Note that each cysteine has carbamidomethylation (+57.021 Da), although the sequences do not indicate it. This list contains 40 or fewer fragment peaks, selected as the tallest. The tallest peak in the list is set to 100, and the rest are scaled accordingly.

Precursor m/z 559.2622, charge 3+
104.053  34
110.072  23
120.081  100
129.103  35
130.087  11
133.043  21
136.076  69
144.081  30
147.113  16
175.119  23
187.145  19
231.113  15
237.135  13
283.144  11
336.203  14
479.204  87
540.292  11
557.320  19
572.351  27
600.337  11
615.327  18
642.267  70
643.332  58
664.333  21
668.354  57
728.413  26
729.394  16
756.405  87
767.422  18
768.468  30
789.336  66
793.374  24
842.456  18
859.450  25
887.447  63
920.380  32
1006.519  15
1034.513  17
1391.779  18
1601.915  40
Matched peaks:
175.119 y1 +R
479.204 y4 +GSC
642.267 y5 +Y
789.336 y6 +F
920.380 y7 +M
756.405 b6
887.447 b7 +M
1034.513 b8 +F
237.135 b2-17
728.413 a6
859.450 a7
1006.519 a8
104.053 Imm-M
120.081 Imm-F
133.043 Imm-C(cam)
136.076 Imm-Y
Best candidate: RPEPYIMFYGSCR, probability 0.99
Mods: only the fixed ones
Formula: C75H110N20O20S2
Theoretical neutral mass: 1674.7647 Da
Error: +0.1 ppm
Matched intensity: 57%
Bonds covered: 5 of 12
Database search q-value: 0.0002
Protein match: C2 domain-containing protein (Tb11.02.1980, Q385X5)
Location: 100-112
Residues the ladder does not order: R1-I6, G10-C12

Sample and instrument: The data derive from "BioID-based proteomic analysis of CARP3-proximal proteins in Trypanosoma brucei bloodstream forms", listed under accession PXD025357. Taxon: Trypanosoma brucei. Sample details: material: cells; time: bloodstream form. The proteins underwent trypsin digestion. Instrument of acquisition: Q Exactive. These are deconvoluted peaks, so an ion of higher charge, the precursor included, can appear at its 1+ m/z.